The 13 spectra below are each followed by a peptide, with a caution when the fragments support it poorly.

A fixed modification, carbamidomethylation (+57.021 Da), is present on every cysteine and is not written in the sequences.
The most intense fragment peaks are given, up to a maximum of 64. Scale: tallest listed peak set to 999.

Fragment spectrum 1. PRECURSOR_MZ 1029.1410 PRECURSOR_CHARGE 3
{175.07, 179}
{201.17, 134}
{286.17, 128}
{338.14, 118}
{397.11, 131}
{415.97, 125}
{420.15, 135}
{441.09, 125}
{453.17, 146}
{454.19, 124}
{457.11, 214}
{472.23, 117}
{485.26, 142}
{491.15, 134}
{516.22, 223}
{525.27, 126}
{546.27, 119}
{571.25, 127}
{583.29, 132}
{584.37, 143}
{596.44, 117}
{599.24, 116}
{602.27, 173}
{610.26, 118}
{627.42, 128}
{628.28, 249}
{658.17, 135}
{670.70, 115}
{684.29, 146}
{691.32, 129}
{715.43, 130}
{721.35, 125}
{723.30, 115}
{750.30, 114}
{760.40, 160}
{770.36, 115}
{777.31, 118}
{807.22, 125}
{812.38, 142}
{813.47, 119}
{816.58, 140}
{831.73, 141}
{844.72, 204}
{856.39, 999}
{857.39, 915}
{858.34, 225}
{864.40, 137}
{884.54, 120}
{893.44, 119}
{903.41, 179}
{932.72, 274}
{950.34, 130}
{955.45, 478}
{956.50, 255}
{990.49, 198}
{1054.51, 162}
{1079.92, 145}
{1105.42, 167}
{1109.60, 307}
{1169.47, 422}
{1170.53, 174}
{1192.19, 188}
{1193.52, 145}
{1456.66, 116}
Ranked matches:
1. EAHFIM[+15.9949]FNYWATSDGEDVVPNEEIVR selected as M+1, probability 85%
2. none of these, probability 15%
Mods: oxidation on M6; Neutral mass: 3084.401 Da (M+1 peak); Residues the ladder does not order: E1-H3, I5-D17, P20-E22, E23-V25
Annotated peaks:
* 175.07 = y1
* 338.14 = b3
* 457.11 = a4
* 485.26 = b4
* 516.22 = y4
* 628.28 = y5-NH3
* 856.39 = y7
* 955.45 = y8
* 956.50 = y8 isotope
* 1054.51 = y9
* 1169.47 = b9 or y10

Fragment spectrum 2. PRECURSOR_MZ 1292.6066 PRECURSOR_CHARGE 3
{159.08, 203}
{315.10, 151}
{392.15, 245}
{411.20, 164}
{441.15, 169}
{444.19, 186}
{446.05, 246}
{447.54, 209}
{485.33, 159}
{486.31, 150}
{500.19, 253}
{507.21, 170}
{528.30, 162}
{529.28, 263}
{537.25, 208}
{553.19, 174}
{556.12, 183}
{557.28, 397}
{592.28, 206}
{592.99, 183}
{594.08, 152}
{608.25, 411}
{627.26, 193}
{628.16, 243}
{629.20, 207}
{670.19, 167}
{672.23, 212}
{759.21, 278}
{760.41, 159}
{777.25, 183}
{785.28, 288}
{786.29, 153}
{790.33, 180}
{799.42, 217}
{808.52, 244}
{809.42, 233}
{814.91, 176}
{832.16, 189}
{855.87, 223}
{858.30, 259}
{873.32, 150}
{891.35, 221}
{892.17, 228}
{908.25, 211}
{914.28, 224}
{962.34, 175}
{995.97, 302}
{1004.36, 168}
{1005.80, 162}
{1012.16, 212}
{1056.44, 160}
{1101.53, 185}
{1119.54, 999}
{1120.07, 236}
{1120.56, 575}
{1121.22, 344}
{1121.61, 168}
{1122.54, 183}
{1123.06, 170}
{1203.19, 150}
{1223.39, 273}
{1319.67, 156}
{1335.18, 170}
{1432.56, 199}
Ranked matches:
1. SINESDMMMVLDPTTAWIEPFM[+15.9949]AEPTLSITCSIK selected as M+1, probability 85%
2. none of these, probability 15%
Mods: oxidation on M22; Neutral mass: 3874.798 Da (M+1 peak); Residues the ladder does not order: S1-N3, S5-M7, M9-W17, I18-M22, A23-E24, P25-L27, S28-I29, C31-K34
Annotated peaks:
* 159.08 = imm. W
* 315.10 = b3
* 444.19 = b4
* 507.21 = y4
* 608.25 = y5
* 759.21 = b7-H2O
* 760.41 = b7-H2O isotope
* 777.25 = b7
* 790.33 = y7-H2O
* 808.52 = y7
* 891.35 = b8-NH3
* 908.25 = b8
* 962.34 = b17++
* 1101.53 = y10-H2O
* 1119.54 = y10
* 1122.54 = b20-H2O++
* 1319.67 = y12

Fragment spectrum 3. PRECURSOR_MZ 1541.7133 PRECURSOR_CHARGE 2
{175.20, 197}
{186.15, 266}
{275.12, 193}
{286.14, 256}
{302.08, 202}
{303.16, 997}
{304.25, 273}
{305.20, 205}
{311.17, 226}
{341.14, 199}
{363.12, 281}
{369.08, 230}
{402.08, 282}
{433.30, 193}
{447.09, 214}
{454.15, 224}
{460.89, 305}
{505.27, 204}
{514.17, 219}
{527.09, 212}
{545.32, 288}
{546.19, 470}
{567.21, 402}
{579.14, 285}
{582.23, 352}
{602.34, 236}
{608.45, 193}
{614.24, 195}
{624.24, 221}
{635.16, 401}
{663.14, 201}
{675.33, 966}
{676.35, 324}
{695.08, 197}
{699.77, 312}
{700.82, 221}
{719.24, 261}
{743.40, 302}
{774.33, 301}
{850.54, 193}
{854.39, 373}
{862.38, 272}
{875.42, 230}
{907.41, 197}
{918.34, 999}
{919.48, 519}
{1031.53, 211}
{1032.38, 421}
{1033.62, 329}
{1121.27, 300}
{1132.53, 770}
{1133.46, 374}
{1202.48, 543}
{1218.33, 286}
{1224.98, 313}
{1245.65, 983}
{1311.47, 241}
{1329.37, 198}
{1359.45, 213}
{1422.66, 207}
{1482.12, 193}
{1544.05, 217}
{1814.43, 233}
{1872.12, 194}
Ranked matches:
1. DDMVSNGYTNIFSNDYLTLGSVGISDQR selected as M+1, probability 90%
Mods: none; Neutral mass: 3081.412 Da (M+1 peak); Residues the ladder does not order: D1-G7, Y8-Y16, G20-S21, G23-I24, S25-D26
Annotated peaks:
* 175.20 = y1
* 286.14 = y2-NH3
* 303.16 = y2
* 505.27 = y4
* 675.33 = y6
* 676.35 = y6 isotope
* 719.24 = b7
* 774.33 = y7
* 918.34 = y9
* 919.48 = y9 isotope
* 1031.53 = y10
* 1132.53 = y11
* 1133.46 = y11 isotope
* 1245.65 = y12

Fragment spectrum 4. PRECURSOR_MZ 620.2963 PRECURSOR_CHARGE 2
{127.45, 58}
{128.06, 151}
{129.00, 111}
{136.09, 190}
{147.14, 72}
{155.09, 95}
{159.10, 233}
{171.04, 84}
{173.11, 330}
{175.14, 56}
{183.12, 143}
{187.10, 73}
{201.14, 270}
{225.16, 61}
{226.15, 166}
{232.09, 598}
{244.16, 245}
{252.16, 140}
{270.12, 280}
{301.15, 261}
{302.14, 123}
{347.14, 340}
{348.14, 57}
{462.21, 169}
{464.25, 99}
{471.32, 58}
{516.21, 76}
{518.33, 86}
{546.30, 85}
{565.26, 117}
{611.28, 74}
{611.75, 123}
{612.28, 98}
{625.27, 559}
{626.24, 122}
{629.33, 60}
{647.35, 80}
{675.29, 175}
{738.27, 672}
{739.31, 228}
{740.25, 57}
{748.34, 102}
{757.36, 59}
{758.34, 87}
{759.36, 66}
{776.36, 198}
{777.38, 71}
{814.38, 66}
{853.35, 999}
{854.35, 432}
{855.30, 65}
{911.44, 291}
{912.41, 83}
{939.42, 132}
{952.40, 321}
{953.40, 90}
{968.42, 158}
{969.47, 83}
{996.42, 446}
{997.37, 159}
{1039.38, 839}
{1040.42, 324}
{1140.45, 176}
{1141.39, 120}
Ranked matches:
1. VTSVDLYDN[+0.9840]GR, probability 99%
Mods: deamidation on N9; Precursor error: +0.1 ppm; Neutral mass: 1238.578 Da; Residues the ladder does not order: none
Annotated peaks:
* 136.09 = imm. Y
* 173.11 = a2
* 175.14 = y1
* 183.12 = b2-H2O
* 201.14 = b2
* 232.09 = y2
* 270.12 = b3-H2O
* 347.14 = y3
* 462.21 = y4
* 611.28 = precursor-H2O++
* 625.27 = y5
* 626.24 = y5 isotope
* 738.27 = y6
* 739.31 = y6 isotope
* 853.35 = y7
* 854.35 = y7 isotope
* 952.40 = y8
* 953.40 = y8 isotope
* 1039.38 = y9
* 1040.42 = y9 isotope
* 1140.45 = y10
* 1141.39 = y10 isotope

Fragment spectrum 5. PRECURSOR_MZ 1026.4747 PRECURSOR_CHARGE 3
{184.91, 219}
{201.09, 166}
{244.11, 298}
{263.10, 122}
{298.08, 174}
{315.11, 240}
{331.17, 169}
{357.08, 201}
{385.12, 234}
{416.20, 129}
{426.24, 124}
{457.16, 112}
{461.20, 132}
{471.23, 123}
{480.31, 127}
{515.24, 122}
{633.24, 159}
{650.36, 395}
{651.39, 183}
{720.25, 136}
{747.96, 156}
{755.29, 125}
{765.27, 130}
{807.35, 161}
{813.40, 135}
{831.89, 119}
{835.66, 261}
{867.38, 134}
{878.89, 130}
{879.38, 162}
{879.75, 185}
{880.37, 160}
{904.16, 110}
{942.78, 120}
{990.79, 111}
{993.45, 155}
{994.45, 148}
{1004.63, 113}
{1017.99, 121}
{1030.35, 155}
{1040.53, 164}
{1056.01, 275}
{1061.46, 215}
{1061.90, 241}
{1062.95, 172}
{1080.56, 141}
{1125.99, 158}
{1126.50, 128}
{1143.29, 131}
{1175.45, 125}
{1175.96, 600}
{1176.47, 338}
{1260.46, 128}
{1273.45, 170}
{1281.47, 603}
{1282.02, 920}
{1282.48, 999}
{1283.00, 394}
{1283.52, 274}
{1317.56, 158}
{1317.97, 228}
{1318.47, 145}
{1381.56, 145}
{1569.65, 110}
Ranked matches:
1. LSNEAPDVESYDIYRDTDEVDQVFTR selected as M+1, probability 90%
Mods: none; Neutral mass: 3076.402 Da (M+1 peak); Residues the ladder does not order: L1-S2, P6-D7, Y11-D12, I13-D18, E19-V20, Q22-R26
Annotated peaks:
* 201.09 = b2
* 298.08 = b3-NH3
* 315.11 = b3
* 416.20 = a4
* 426.24 = b4-H2O
* 515.24 = b5
* 633.24 = y5-NH3
* 650.36 = y5
* 651.39 = y5 isotope
* 765.27 = y6
* 879.38 = y14++
* 993.45 = y8
* 1017.99 = y16++
* 1061.90 = y17++
* 1125.99 = y18++
* 1175.96 = y19++
* 1282.02 = y21++
* 1317.56 = y22++
* 1381.56 = y23++

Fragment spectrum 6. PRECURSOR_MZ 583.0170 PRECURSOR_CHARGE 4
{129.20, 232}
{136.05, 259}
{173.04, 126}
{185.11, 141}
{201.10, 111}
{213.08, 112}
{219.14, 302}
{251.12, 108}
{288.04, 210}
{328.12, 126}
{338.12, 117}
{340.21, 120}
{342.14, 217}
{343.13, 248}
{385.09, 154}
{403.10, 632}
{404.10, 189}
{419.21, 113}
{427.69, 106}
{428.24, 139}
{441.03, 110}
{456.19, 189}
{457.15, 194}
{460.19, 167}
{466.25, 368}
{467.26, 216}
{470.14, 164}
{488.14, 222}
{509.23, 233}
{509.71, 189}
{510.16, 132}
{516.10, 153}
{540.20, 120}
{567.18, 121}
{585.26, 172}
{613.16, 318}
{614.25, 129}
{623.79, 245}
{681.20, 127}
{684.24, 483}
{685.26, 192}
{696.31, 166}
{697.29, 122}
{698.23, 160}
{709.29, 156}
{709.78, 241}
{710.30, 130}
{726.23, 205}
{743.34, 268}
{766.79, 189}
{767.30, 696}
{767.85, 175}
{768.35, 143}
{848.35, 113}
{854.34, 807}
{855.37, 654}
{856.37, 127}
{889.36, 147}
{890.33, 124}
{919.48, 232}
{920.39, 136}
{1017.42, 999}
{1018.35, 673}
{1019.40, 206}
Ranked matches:
1. VKDPDELN[+0.9840]GDDIYSADDYRK, probability 80%
2. none of these, probability 20%
Neutral mass: 2328.039 Da
Annotated peaks:
* 136.05 = imm. Y
* 343.13 = b3
* 427.69 = y7++
* 466.25 = y3
* 509.23 = y8++
* 684.24 = b6
* 685.26 = b6 isotope
* 696.31 = y5
* 709.78 = y12++
* 766.79 = y13++
* 767.30 = y6
* 854.34 = y7
* 1017.42 = y8
* 1018.35 = y8 isotope

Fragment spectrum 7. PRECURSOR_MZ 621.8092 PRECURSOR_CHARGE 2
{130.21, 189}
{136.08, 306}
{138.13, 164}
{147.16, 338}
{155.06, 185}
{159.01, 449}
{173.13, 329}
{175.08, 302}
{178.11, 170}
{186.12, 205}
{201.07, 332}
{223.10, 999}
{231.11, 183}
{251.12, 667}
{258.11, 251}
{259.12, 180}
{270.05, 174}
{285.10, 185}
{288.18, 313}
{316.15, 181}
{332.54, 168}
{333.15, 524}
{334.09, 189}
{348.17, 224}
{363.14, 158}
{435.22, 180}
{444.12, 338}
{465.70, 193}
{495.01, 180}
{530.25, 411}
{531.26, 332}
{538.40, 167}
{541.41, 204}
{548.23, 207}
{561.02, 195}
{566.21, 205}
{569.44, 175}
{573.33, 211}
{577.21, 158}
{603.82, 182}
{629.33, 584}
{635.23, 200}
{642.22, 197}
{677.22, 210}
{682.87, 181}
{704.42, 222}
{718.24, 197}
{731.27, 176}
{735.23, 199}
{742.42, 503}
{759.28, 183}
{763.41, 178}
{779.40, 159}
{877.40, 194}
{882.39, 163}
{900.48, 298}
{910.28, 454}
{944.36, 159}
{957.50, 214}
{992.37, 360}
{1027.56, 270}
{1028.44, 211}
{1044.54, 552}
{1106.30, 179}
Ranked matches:
1. HLN[+0.9840]SISQEWK, probability 99%
Mods: deamidation on N3; Precursor error: -0.2 ppm; Neutral mass: 1241.604 Da; Residues the ladder does not order: H1-L2, S4-I5, S6-E8
Annotated peaks:
* 147.16 = y1
* 159.01 = imm. W
* 223.10 = a2
* 251.12 = b2
* 316.15 = y2-NH3
* 333.15 = y2
* 348.17 = b3-H2O
* 435.22 = b4-H2O
* 548.23 = b5-H2O
* 566.21 = b5
* 635.23 = b6-H2O
* 677.22 = y5
* 763.41 = b7-H2O
* 877.40 = y7
* 910.28 = b8
* 992.37 = y8

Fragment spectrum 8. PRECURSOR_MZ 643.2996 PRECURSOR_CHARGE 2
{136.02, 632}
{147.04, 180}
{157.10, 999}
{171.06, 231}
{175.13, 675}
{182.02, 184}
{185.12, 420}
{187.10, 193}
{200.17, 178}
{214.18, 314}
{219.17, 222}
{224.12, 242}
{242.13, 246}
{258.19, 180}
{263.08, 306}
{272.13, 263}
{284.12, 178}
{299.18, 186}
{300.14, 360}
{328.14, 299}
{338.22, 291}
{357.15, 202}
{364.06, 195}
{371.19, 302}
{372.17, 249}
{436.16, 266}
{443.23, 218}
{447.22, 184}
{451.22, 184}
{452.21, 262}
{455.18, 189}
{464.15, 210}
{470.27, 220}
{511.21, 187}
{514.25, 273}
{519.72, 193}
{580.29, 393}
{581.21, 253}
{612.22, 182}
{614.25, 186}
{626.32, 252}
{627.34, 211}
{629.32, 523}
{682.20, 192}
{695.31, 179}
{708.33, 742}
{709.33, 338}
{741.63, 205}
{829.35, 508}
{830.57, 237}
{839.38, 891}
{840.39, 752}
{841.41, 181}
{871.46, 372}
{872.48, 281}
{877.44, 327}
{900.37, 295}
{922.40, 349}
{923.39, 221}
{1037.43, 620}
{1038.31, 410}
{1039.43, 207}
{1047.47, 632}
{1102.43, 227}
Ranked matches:
1. ALDM[+15.9949]MQELYR, probability 99%
Mods: oxidation on M4; Precursor error: +0.3 ppm; Neutral mass: 1284.585 Da; Residues the ladder does not order: A1-L2
Annotated peaks:
* 136.02 = imm. Y
* 157.10 = a2 or y1-H2O
* 175.13 = y1
* 185.12 = b2
* 272.13 = a3
* 300.14 = b3
* 338.22 = y2
* 447.22 = b4
* 451.22 = y3
* 580.29 = y4
* 708.33 = y5
* 709.33 = y5 isotope
* 839.38 = y6

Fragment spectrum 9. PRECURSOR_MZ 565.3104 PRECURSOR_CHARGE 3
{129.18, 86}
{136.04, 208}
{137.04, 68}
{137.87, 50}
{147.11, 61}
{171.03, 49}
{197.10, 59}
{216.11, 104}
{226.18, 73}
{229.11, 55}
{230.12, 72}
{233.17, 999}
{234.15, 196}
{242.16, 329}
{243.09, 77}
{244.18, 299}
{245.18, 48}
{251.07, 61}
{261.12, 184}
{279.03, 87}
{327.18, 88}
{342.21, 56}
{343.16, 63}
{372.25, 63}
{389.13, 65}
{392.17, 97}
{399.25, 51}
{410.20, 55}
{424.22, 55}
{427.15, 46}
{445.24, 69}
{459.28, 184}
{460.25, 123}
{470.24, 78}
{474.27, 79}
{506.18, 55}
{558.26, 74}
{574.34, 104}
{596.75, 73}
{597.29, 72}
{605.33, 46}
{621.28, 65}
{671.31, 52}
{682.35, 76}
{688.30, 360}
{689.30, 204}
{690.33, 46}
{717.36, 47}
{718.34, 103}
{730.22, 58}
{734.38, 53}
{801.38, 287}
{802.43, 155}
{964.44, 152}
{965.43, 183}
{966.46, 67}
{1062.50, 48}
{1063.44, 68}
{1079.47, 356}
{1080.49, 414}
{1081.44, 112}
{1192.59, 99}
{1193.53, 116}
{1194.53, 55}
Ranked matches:
1. FIAGLLDYLNN[+0.9840]SKPK, probability 95%
Mods: deamidation on N11; Precursor error: +0.4 ppm; Neutral mass: 1692.909 Da; Residues the ladder does not order: F1-I2, A3-G4
Annotated peaks:
* 136.04 = imm. Y
* 147.11 = y1
* 226.18 = y2-H2O
* 230.12 = y4++
* 233.17 = a2
* 244.18 = y2
* 261.12 = b2
* 372.25 = y3
* 389.13 = b4
* 392.17 = y7-H2O++ or y10-H2O+++
* 459.28 = y4
* 574.34 = y5
* 596.75 = y10++
* 671.31 = y6-NH3
* 688.30 = y6
* 689.30 = y6 isotope
* 801.38 = y7
* 802.43 = y7 isotope
* 964.44 = y8
* 1062.50 = y9-NH3
* 1079.47 = y9
* 1192.59 = y10

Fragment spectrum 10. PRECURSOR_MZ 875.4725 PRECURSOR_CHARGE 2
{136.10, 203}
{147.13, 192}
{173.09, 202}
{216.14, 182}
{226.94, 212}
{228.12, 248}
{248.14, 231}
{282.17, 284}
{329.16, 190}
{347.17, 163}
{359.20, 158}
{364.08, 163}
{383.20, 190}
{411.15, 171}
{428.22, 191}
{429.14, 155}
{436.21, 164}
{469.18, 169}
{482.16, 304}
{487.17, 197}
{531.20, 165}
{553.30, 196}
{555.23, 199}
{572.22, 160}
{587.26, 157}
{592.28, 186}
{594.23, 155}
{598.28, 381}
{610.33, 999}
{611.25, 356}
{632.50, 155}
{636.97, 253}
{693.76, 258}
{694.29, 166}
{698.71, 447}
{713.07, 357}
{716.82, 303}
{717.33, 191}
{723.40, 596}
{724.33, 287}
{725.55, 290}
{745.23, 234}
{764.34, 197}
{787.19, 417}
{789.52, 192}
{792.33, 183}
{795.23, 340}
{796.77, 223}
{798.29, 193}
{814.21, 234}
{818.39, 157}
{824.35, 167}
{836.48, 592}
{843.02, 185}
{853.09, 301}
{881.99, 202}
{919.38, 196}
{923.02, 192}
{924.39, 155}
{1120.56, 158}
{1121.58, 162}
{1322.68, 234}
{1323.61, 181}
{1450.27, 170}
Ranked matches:
1. ISVQSN[+0.9840]GNLLIGAAYTK, probability 85%
2. ISVQSNGN[+0.9840]LLIGAAYTK, probability 15%
The doubt is over which residue is modified.
Mods: deamidation on N6; Precursor error: -0.2 ppm; Neutral mass: 1748.930 Da; Residues the ladder does not order: I1-Q4, S5-N6, G7-L9, A14-Y15
Annotated peaks (first sequence):
* 136.10 = imm. Y
* 147.13 = y1
* 173.09 = a2
* 248.14 = y2
* 282.17 = b3-H2O
* 411.15 = y3 or b4-NH3
* 428.22 = b4
* 482.16 = y4
* 553.30 = y5
* 592.28 = y6-H2O
* 610.33 = y6
* 611.25 = y6 isotope
* 723.40 = y7
* 724.33 = y7 isotope
* 836.48 = y8
* 1120.56 = y11
* 1322.68 = y13
* 1323.61 = y13 isotope

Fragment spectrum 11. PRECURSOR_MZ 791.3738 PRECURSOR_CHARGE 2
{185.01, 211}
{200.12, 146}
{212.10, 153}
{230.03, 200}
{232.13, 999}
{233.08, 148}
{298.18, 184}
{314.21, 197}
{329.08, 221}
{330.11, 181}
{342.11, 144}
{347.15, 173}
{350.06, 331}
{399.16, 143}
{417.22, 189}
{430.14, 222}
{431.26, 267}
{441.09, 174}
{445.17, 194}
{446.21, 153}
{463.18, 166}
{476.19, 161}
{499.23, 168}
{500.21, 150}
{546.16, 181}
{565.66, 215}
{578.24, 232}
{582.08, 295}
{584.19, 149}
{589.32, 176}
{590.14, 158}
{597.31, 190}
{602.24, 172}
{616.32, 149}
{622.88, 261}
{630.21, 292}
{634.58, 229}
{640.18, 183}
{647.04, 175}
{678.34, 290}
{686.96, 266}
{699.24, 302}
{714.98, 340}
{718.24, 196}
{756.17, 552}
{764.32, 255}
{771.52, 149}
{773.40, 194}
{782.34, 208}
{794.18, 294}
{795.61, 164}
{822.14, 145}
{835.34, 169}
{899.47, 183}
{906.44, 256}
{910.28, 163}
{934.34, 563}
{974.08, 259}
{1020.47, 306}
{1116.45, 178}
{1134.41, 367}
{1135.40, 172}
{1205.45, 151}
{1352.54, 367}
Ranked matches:
1. QTFASISEELEN[+0.9840]GR, probability 98%
Mods: deamidation on N12; Precursor error: +0.8 ppm; Neutral mass: 1580.733 Da; Residues the ladder does not order: Q1-T2, S5-I6, S7-E8, G13-R14
Annotated peaks:
* 212.10 = b2-H2O
* 230.03 = b2
* 232.13 = y2
* 329.08 = y3-H2O
* 347.15 = y3
* 430.14 = b4-H2O
* 431.26 = b4-NH3
* 476.19 = y4
* 589.32 = y5
* 630.21 = b6-H2O
* 718.24 = y6
* 782.34 = precursor-H2O++
* 934.34 = y8
* 1116.45 = y10-H2O
* 1134.41 = y10
* 1135.40 = y10 isotope
* 1205.45 = y11
* 1352.54 = y12

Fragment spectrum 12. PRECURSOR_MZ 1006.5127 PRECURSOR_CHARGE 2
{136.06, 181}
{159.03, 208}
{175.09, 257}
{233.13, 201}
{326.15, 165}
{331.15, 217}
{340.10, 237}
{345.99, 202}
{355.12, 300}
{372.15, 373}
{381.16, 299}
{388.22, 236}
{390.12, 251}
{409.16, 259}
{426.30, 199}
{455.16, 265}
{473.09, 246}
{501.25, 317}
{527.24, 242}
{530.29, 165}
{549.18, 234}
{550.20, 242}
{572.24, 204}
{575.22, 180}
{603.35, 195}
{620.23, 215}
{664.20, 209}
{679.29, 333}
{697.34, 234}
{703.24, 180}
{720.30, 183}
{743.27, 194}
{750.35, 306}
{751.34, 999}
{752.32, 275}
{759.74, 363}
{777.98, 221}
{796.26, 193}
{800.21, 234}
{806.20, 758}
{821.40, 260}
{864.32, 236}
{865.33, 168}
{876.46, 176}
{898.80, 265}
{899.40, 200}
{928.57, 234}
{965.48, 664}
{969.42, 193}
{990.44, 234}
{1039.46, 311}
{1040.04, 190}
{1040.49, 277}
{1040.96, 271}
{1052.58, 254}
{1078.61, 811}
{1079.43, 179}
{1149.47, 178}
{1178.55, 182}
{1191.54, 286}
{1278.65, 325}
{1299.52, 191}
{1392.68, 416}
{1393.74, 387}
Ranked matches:
1. ELM[+15.9949]TEGGSILTLSYLGGVR, probability 90%
Mods: oxidation on M3; Precursor error: -9.3 ppm; Neutral mass: 2011.011 Da; Residues the ladder does not order: E1-M3, T4-E5, G17-V18
Annotated peaks:
* 136.06 = imm. Y
* 175.09 = y1
* 331.15 = y3
* 372.15 = b3-H2O
* 388.22 = y4
* 390.12 = b3
* 473.09 = b4-H2O
* 501.25 = y5
* 620.23 = b5
* 664.20 = y6
* 751.34 = y7
* 752.32 = y7 isotope
* 821.40 = b8
* 864.32 = y8
* 865.33 = y8 isotope
* 965.48 = y9
* 1078.61 = y10
* 1079.43 = y10 isotope
* 1191.54 = y11
* 1278.65 = y12
* 1392.68 = y14
* 1393.74 = y14 isotope

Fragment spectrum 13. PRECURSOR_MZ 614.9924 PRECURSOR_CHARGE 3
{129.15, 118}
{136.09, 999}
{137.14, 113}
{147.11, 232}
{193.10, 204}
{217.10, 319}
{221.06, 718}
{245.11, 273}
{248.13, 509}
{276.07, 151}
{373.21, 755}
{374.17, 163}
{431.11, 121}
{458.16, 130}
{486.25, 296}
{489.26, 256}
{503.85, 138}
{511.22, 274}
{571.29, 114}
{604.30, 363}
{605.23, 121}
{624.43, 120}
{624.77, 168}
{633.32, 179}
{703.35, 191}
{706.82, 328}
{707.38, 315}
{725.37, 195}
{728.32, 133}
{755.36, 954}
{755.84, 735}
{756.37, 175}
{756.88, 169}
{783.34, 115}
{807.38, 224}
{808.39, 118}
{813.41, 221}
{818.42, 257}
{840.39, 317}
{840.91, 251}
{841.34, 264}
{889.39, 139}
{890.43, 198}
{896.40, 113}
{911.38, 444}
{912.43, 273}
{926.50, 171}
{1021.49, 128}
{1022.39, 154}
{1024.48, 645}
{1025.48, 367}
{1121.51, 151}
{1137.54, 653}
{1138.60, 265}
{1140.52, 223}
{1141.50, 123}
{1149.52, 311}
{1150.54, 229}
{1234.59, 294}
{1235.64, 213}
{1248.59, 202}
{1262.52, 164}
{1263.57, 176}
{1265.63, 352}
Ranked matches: no peptide assigned
Neutral mass: 1841.955 Da

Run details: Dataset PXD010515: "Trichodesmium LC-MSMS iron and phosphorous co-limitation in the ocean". Sample species: Trichodesmium erythraeum IMS101. Protein cleavage by trypsin. Spectrometer: Orbitrap Fusion. The fragment scans are low resolution (about ±0.5 m/z).